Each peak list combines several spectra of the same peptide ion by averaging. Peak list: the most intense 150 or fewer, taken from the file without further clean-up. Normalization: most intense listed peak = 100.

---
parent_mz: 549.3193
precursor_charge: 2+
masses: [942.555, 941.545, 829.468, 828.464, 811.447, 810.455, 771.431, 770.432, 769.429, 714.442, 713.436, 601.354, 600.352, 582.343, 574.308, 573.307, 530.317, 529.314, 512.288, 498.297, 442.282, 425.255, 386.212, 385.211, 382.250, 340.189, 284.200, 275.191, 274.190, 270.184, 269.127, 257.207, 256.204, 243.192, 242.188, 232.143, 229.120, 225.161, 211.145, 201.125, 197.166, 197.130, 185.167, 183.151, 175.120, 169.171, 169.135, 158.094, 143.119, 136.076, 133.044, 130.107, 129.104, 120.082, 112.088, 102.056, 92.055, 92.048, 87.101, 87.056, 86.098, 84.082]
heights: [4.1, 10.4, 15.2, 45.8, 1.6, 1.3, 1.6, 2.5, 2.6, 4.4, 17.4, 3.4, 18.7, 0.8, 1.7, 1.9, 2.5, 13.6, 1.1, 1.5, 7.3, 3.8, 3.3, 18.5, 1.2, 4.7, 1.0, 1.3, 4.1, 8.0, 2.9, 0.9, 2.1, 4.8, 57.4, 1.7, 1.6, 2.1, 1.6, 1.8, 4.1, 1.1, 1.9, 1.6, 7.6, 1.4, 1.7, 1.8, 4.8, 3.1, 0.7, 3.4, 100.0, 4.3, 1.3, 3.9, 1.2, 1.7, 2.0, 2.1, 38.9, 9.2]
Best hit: (cam)-VLDLASPIGR (prob. 99%)
PTMs: carbamidomethylation on the N-terminus
Cleavages seen: 8 of 9
Fragment annotation:
  175.120 y1 +R
  232.143 y2 +G
  442.282 y4 +PI
  529.314 y5 +S
  600.352 y6 +A
  713.436 y7 +L
  828.464 y8 +D
  941.545 y9 +L
  270.184 b2 +(cam)-VL
  385.211 b3 +D
  498.297 b4 +L
  158.094 y1-NH3
  425.255 y4-NH3
  512.288 y5-NH3
  582.343 y6-H2O
  810.455 y8-H2O
  129.104 a1
  242.188 a2
  183.151 internal PI-CO
  201.125 internal LD-CO
  211.145 internal PI
  229.120 internal LD
  86.098 immonium L/I
  112.088 immonium R-NH3
  87.101 immonium L/I+i
  130.107 a1+i
  243.192 a2+i
  386.212 b3+i
  530.317 y5+i
  601.354 y6+i
  714.442 y7+i
  829.468 y8+i
  942.555 y9+i

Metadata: Species sampled: Escherichia coli. The spectra were recorded with HCD fragmentation.